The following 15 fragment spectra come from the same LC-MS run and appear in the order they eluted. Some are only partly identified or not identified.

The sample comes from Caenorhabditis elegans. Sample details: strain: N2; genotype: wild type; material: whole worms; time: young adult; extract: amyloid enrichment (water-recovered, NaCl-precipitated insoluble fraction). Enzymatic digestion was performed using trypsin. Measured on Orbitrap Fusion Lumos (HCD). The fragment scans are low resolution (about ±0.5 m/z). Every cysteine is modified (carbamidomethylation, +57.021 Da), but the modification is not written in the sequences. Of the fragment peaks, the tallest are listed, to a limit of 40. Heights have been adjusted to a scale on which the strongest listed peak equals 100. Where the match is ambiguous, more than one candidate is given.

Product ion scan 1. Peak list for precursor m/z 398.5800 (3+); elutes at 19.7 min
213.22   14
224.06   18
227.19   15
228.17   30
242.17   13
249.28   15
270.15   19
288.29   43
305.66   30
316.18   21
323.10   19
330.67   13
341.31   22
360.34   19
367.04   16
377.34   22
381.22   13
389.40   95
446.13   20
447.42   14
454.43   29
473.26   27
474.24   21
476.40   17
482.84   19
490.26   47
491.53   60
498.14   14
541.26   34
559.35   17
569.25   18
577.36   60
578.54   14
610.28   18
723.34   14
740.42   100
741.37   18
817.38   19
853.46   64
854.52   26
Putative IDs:
  LVKIYSTTIR 99%
Mods: none | Matched intensity: 61% | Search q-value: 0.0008 | From protein: Calcium-transporting ATPase (sca-1, G5EEK8) | Stretches of unproven order: I9-R10
Peak annotations: 740.42 = y(6) | 389.40 = y(3) | 853.46 = y(7) | 577.36 = y(5) | 491.53 = y(8)(2+) | 490.26 = y(4) | 288.29 = y(2) | 541.26 = y(9)(2+) | 454.43 = b(4) | 473.26 = y(4)-NH3 | 854.52 = y(7) M+1 | 341.31 = b(3) | 270.15 = y(2)-H2O | 741.37 = y(6) M+1 | 213.22 = b(2) | 578.54 = y(5) M+1

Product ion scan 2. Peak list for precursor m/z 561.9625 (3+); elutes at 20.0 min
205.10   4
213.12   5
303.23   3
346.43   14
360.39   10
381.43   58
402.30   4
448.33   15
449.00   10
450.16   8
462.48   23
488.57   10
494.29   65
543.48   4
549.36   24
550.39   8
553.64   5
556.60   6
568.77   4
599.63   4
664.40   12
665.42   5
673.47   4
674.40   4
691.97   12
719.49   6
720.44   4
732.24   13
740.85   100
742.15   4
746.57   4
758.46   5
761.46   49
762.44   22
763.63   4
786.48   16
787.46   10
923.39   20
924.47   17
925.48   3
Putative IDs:
  GFPNRTLHPDFVQR 99%
Mods: none | Matched intensity: 72% | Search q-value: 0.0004 | Stretches of unproven order: G1-F2, P3-T6, Q13-R14
Peak annotations: 740.85 = y(12)(2+) | 494.29 = y(12)(3+) | 381.43 = y(6)(2+) | 761.46 = y(6) | 549.36 = y(4) | 462.48 = b(8)(2+) | 762.44 = y(6) M+1 | 923.39 = b(8) | 786.48 = b(7) | 664.40 = y(5) | 787.46 = b(7) M+1 | 550.39 = y(4) M+1 | 665.42 = y(5) M+1 | 402.30 = y(3) | 746.57 = b(13)-H2O(2+) | 205.10 = b(2) | 673.47 = b(6) | 303.23 = y(2)

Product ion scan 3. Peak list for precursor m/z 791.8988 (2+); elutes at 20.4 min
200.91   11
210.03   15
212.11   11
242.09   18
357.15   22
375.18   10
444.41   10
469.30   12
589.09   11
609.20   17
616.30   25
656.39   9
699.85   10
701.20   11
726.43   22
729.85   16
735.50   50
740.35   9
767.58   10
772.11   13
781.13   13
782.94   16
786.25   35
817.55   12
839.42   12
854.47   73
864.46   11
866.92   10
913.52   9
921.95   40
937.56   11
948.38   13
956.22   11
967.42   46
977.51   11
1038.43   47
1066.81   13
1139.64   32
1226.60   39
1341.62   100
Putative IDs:
  LKDSTAIQYCIDR 99%
Mods: only the fixed ones | Matched intensity: 59% | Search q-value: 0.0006 | From protein: Bifunctional glyoxylate cycle protein (icl-1, Q10663) | Stretches of unproven order: Y9-R13
Peak annotations: 1341.62 = y(11) | 854.47 = y(6) | 735.50 = y(12)(2+) | 1038.43 = y(8) | 967.42 = y(7) | 1226.60 = y(10) | 1139.64 = y(9) | 616.30 = b(6) | 726.43 = y(5) | 357.15 = b(3) | 242.09 = b(2) | 782.94 = precursor-H2O(2+) | 839.42 = b(8)-H2O | 444.41 = b(4)

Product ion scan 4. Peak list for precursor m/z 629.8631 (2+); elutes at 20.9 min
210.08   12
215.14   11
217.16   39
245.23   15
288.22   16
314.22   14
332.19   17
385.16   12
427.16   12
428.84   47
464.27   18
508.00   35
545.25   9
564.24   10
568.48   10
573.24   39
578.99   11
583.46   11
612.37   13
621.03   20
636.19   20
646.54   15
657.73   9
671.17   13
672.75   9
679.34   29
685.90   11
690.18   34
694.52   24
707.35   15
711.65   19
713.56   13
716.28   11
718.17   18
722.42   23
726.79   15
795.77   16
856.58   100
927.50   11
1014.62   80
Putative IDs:
  IMSAPLTKELR 99%
Mods: none | Matched intensity: 57% | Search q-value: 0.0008 | From protein: Large ribosomal subunit protein uL24 (rpl-26, Q19869) | Stretches of unproven order: P5-L6, K8-E9, L10-R11
Peak annotations: 856.58 = y(7) | 1014.62 = y(9) | 428.84 = y(7)(2+) | 217.16 = a(2) | 573.24 = y(10)(2+) | 508.00 = y(9)(2+) | 621.03 = precursor-H2O(2+) | 464.27 = y(8)(2+) | 332.19 = b(3) | 288.22 = y(2) | 646.54 = y(5) | 245.23 = b(2) | 314.22 = b(3)-H2O | 385.16 = b(4)-H2O | 927.50 = y(8) | 545.25 = y(4)

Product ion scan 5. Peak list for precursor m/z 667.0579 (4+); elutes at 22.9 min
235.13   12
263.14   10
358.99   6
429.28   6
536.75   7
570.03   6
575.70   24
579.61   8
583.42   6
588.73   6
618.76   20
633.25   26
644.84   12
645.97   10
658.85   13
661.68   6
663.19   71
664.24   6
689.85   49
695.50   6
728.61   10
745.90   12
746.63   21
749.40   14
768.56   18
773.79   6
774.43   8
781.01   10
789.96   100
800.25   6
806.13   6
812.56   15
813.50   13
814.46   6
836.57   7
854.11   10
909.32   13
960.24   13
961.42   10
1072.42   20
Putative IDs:
  CADHVTEFKSILDECNDRVNSR 90%
Mods: only the fixed ones | Matched intensity: 12% | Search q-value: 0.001 | From protein: Cytochrome b-c1 complex subunit 6 (CELE_T27E9.2, O45864) | Stretches of unproven order: C1-D3, H4-V5, F8-S10, L12-R22
Peak annotations: 618.76 = y(15)(3+) | 960.24 = b(8) or b(16)(2+) | 745.90 = y(12)(2+) | 644.84 = b(11)(2+) | 661.68 = y(16)(3+) | 583.42 = b(5) | 773.79 = y(19)(3+)

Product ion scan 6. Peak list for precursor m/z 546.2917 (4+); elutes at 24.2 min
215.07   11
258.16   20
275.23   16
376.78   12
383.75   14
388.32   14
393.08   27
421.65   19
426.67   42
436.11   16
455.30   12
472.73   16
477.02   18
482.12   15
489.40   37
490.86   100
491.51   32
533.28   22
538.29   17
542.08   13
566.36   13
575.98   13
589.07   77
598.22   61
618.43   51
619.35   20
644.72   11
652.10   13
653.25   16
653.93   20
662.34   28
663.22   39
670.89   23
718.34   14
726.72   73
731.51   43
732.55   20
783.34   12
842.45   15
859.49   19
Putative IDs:
  KRHGDSVAELTEQLETLQK 99%
Mods: none | Matched intensity: 64% | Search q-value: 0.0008 | From protein: Myosin-3 (myo-3, P12844) | Stretches of unproven order: K1-A8, L10-T11, Q18-K19
Peak annotations: 490.86 = b(9)(2+) | 589.07 = b(11)-H2O(2+) | 726.72 = b(13)(2+) | 598.22 = b(11)(2+) | 618.43 = y(5) | 731.51 = y(6) | 426.67 = b(8)(2+) | 489.40 = y(4) | 662.34 = b(12)(2+) | 732.55 = y(6) M+1 | 619.35 = y(5) M+1 | 258.16 = y(2)-NH3 | 859.49 = y(7) | 275.23 = y(2) | 842.45 = y(7)-NH3 | 388.32 = y(3) | 566.36 = a(5) | 542.08 = precursor-H2O(4+) | 783.34 = b(14)(2+)

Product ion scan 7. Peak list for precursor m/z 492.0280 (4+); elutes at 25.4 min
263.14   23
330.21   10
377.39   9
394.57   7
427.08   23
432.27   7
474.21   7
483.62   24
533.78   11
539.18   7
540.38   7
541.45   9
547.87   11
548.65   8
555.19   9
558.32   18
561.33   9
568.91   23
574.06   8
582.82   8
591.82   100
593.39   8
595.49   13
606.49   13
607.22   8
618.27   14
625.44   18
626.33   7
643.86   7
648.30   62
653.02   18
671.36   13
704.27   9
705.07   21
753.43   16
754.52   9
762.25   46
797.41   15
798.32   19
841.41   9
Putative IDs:
  LGGGSADLLSELVKAGHKGR 99%
Mods: none | Matched intensity: 59% | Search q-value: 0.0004 | From protein: Trifunctional enzyme subunit alpha, mitochondrial (ech-1.2, Q9GYT0) | Stretches of unproven order: L12-V13, A15-R20
Peak annotations: 591.82 = y(11)(2+) | 648.30 = y(12)(2+) | 762.25 = y(14)(2+) | 483.62 = y(9)(2+) | 625.44 = y(6) | 558.32 = b(7) | 753.43 = y(7) | 797.41 = y(15)(2+) | 618.27 = y(19)(3+) | 671.36 = b(8) | 547.87 = y(10)(2+) | 561.33 = y(16)(3+) | 377.39 = y(7)(2+) | 841.41 = y(16)(2+) | 754.52 = y(7) M+1 | 607.22 = b(13)(2+) or y(6)-H2O | 626.33 = y(6) M+1

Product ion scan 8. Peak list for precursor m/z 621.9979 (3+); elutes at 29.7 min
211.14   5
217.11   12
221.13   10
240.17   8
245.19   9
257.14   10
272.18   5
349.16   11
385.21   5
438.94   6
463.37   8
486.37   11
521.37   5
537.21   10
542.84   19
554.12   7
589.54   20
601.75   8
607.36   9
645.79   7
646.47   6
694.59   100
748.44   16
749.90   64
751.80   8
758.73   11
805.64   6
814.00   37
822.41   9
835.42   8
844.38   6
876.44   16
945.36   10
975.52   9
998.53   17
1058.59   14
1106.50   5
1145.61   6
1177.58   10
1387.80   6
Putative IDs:
  GYQQPIAMVKFDTIPR 99%
Mods: none | Matched intensity: 65% | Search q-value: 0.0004 | From protein: Sodium/potassium-transporting ATPase subunit beta-1 (nkb-1, Q93235) | Stretches of unproven order: G1-Y2, F11-D12, P15-R16
Peak annotations: 694.59 = y(12)(2+) | 749.90 = y(13)-H2O(2+) or y(13)-NH3(2+) | 589.54 = y(10)(2+) | 542.84 = y(14)-H2O(3+) | 876.44 = y(7) | 748.44 = y(6) | 486.37 = y(4) | 349.16 = b(3) | 758.73 = y(13)(2+) | 221.13 = b(2) | 1177.58 = y(10) | 975.52 = y(8) | 822.41 = y(14)(2+) | 463.37 = y(12)(3+) | 554.12 = y(9)(2+) | 645.79 = y(11)(2+) | 438.94 = y(7)(2+) | 1387.80 = y(12) | 1106.50 = y(9) | 272.18 = y(2) | 385.21 = y(3)

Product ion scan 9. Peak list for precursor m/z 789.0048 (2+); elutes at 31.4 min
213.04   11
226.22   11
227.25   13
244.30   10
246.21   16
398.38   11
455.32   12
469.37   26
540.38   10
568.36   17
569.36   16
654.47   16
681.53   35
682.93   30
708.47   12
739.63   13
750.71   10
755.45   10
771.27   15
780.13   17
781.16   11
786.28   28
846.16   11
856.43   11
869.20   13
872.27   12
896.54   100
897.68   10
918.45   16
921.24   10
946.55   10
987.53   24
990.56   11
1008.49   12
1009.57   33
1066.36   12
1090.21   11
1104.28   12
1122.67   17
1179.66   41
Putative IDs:
  VLGKGLLPETPLIVK 99%
Mods: none | Matched intensity: 60% | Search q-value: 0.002 | From protein: Large ribosomal subunit protein uL15 (rpl-27a, Q9BKU5) | Stretches of unproven order: P8-T10, P11-I13, V14-K15
Peak annotations: 896.54 = y(8) | 1179.66 = y(11) | 681.53 = b(7) | 1009.57 = y(9) | 682.93 = y(13)(2+) | 1122.67 = y(10) | 780.13 = precursor-H2O(2+) | 568.36 = b(6) | 654.47 = y(12)(2+) | 246.21 = y(2) | 569.36 = y(5) | 739.63 = y(14)(2+) | 1008.49 = b(10) | 455.32 = b(5) or y(4)-NH3 | 398.38 = b(4) | 990.56 = b(10)-H2O | 213.04 = b(2) | 540.38 = a(6) | 897.68 = y(8) M+1

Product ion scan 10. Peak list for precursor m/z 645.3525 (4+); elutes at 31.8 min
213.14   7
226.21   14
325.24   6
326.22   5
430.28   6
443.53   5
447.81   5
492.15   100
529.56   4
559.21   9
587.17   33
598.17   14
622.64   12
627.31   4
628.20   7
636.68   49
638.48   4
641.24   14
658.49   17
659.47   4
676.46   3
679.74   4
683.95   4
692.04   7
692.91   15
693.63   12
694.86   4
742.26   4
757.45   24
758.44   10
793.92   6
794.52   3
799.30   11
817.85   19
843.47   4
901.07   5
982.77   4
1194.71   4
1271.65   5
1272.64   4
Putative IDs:
  KALSELHDYDVIPDPKVVEAALR 99%
Mods: none | Matched intensity: 71% | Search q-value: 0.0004 | From protein: Cytochrome c oxidase subunit 5A, mitochondrial (cox-5A, P55954) | Stretches of unproven order: A2-D8, Y9-D10, P13-D14, P15-K16, A20-R23
Peak annotations: 492.15 = y(9)(2+) | 636.68 = b(11)(2+) | 587.17 = b(10)(2+) | 757.45 = y(7) | 817.85 = y(22)(3+) | 658.49 = y(6) | 692.91 = b(12)(2+) | 598.17 = y(11)(2+) | 799.30 = b(14)(2+) | 758.44 = y(7) M+1 | 559.21 = y(5) | 430.28 = y(4) | 1271.65 = b(11) | 447.81 = b(8)(2+) | 627.31 = b(11)-H2O(2+) | 659.47 = y(6) M+1 | 1272.64 = b(11) M+1 | 1194.71 = y(11)

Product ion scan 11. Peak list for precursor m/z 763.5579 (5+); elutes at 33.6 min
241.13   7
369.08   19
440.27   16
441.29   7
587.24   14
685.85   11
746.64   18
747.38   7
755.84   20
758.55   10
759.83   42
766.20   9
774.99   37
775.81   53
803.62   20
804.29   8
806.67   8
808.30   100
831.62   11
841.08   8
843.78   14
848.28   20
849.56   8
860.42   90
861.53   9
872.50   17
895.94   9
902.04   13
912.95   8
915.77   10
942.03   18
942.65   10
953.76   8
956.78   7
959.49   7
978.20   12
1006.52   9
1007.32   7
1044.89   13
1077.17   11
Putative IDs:
  EEQAEPDGTDEAEKASNMYGIGCEEFLKALTKPR 60%
Peak annotations: 860.42 = y(15)(2+) | 759.83 = precursor-H2O(5+) | 774.99 = y(13)(2+) | 848.28 = y(22)(3+) | 369.08 = b(3)-H2O | 746.64 = y(12)(2+) | 440.27 = b(4)-H2O | 587.24 = b(5) | 1077.17 = b(20)(2+) | 831.62 = y(14)(2+) | 241.13 = b(2)-H2O

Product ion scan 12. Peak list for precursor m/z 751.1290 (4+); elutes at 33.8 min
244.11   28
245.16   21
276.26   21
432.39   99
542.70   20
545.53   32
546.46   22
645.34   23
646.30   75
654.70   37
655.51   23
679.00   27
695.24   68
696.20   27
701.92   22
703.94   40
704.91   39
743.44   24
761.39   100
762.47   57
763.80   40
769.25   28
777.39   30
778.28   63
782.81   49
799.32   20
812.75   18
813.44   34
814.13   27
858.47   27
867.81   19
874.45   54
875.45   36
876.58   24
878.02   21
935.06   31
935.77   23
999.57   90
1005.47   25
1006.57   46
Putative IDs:
  EHLEKQVQVDTVFAQDEMIDTIGVTR 99%
Mods: none | Matched intensity: 43% | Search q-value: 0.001 | From protein: Large ribosomal subunit protein uL3 (rpl-3, P50880) | Stretches of unproven order: E1-T11, Q15-E17, G23-V24, T25-R26
Peak annotations: 761.39 = y(7) | 432.39 = y(4) | 646.30 = y(6) | 762.47 = y(7) M+1 | 874.45 = y(8) | 703.94 = b(12)(2+) | 654.70 = b(11)(2+) | 875.45 = y(8) M+1 | 545.53 = y(5) | 777.39 = b(13)(2+) | 1005.47 = y(9) | 743.44 = y(7)-H2O | 276.26 = y(2) | 812.75 = b(14)(2+)

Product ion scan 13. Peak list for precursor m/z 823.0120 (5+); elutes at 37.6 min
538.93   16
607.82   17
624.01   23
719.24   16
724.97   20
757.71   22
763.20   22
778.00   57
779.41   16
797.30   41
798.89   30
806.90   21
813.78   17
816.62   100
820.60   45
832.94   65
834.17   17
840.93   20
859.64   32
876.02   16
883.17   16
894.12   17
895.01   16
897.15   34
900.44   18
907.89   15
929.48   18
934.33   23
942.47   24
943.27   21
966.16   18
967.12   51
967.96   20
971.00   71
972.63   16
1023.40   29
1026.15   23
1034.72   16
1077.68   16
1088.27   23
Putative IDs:
  SGNADVYKHEIPGGQYTNLQFQAFSLGLGPQFDEVKR 90%
Mods: none | Matched intensity: 8% | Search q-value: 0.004 | From protein: Pyruvate carboxylase 1 (pyc-1, O17732) | Stretches of unproven order: S1-H9, E10-I11, G13-L19, Q20-R37
Peak annotations: 1023.40 = b(19)(2+) | 934.33 = y(25)(3+) | 607.82 = b(11)(2+) | 972.63 = b(9)

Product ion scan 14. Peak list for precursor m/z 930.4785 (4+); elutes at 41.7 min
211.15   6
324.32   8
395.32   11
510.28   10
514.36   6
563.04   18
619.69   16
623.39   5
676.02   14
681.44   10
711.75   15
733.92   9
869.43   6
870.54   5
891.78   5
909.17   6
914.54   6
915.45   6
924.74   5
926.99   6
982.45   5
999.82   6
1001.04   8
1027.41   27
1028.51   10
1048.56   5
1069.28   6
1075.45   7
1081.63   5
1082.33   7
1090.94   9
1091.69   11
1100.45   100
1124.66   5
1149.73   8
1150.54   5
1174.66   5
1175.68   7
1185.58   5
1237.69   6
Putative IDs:
  SMQPKNPMLPLIAVPTTAGTGSETTAAAIMDLPEHK 90%
Mods: none | Matched intensity: 69% | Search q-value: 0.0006 | From protein: Hydroxyacid-oxoacid transhydrogenase, mitochondrial (hphd-1, Q9U2M4) | Stretches of unproven order: S1-M8, P10-L11, P15-T16, T17-A28, M30-D31, P33-K36
Peak annotations: 1100.45 = y(22)(2+) | 1027.41 = b(9) | 563.04 = b(10)(2+) or y(10)(2+) | 619.69 = b(11)(2+) | 711.75 = b(13)(2+) | 676.02 = b(12)(2+) | 395.32 = y(3)-H2O | 1028.51 = b(9) M+1 | 510.28 = y(4) | 733.92 = y(22)(3+) | 1090.94 = y(22)-H2O(2+) | 1001.04 = y(20)(2+) | 1149.73 = y(23)(2+) | 914.54 = b(8) | 514.36 = b(9)(2+) | 869.43 = y(7) | 1237.69 = b(11) | 982.45 = y(8) | 623.39 = y(5)

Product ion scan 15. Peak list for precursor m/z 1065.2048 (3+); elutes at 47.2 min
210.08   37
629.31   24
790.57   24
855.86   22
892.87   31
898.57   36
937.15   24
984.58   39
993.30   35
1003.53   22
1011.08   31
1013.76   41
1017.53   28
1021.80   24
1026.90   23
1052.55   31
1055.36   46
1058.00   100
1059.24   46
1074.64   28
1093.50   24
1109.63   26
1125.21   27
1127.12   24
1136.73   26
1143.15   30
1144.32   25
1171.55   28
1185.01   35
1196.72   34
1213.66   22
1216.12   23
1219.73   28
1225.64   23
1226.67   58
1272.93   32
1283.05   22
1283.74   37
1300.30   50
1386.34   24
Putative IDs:
  [-17.0265]-QFELQLTELQSKADEQSRQLQDFTSLK 90%
Mods: cyclisation to pyroglutamate on the N-terminus | Matched intensity: 31% | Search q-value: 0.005 | From protein: Myosin-4 (unc-54, P02566) | Stretches of unproven order: Q1-L4, T7-L9, S11-D14, E15-R18, Q19-D22, F23-K27
Peak annotations: 1058.00 = b(18)(2+) | 1226.67 = y(21)(2+) | 1300.30 = b(22)(2+) | 1055.36 = y(18)(2+) | 898.57 = y(23)(3+) | 629.31 = b(5) | 790.57 = y(13)(2+) | 1283.05 = y(22)(2+) | 1213.66 = b(10) | 855.86 = y(22)(3+)